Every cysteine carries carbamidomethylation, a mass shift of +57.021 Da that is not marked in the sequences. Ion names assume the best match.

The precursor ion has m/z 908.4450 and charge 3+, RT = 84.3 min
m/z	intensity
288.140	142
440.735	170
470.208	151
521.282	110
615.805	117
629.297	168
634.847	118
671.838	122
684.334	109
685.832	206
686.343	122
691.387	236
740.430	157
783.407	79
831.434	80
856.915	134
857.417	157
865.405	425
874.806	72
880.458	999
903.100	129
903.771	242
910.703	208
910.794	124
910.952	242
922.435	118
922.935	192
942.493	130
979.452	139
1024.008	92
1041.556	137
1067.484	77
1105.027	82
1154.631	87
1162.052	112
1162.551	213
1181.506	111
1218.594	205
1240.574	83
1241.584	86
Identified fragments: none made
Suggested sequence: no peptide assigned
Neutral mass: 2722.313 Da

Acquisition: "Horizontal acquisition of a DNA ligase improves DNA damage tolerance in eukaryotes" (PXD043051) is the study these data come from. Species sampled: Adineta vaga. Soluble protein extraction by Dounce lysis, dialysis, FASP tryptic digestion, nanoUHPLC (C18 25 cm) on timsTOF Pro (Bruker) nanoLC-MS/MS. Sample conditions: material: whole animal soluble protein extract. Digestion enzyme: trypsin. The measurements were made on timsTOF Pro.